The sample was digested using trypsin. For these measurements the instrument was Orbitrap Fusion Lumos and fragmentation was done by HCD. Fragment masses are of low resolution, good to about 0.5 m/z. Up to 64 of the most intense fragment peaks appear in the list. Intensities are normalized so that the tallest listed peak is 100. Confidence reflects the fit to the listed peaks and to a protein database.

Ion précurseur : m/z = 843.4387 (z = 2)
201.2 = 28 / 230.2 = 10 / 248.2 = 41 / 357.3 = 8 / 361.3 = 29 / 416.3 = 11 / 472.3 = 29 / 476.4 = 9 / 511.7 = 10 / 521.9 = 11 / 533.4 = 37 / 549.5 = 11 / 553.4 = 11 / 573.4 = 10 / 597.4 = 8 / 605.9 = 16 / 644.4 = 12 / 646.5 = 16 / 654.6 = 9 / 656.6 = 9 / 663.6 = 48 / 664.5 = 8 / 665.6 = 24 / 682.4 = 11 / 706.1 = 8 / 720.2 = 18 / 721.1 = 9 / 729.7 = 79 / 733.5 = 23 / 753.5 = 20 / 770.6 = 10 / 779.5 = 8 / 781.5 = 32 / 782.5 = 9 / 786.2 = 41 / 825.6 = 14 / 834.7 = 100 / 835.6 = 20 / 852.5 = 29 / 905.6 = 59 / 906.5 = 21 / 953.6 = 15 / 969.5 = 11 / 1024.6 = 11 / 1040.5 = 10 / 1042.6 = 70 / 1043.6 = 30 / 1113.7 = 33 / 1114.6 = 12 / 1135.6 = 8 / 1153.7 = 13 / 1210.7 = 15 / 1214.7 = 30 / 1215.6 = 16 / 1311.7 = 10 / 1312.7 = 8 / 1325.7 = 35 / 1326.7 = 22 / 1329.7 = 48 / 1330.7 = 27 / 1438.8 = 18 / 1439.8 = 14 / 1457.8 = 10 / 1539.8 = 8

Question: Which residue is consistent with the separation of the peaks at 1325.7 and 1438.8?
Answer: It works out to 113.1, which fits leucine or isoleucine (L/I) (residue mass 113.1).

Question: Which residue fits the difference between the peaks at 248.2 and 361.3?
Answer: A residue mass of 113.1, that of leucine or isoleucine (L/I), matches the observed gap of 113.1.

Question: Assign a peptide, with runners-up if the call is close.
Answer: DIKDTAHATSIGDLTK 0.99

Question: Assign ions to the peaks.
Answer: 201.2 is a2, 230.2 is y2-H2O, 248.2 is y2, 357.3 is b3, 361.3 is y3, 472.3 is b4, 476.4 is y4, 521.9 is y10++, 533.4 is y5, 573.4 is b5, 605.9 is b12++, 644.4 is b6, 646.5 is y6, 663.6 is b13++, 665.6 is y13++, 729.7 is y14++, 733.5 is y7, 753.5 is a7, 770.6 is b15++, 781.5 is b7, 782.5 is b7 M+1, 786.2 is y15++, 852.5 is b8, 905.6 is y9, 906.5 is y9 M+1, 953.6 is b9, 1024.6 is y10-H2O, 1040.5 is b10, 1042.6 is y10, 1043.6 is y10 M+1, 1113.7 is y11, 1114.6 is y11 M+1, 1135.6 is b11-H2O, 1153.7 is b11, 1210.7 is b12, 1214.7 is y12, 1215.6 is y12 M+1, 1311.7 is y13-H2O, 1325.7 is b13, 1326.7 is b13 M+1, 1329.7 is y13, 1330.7 is y13 M+1, 1438.8 is b14, 1457.8 is y14, 1539.8 is b15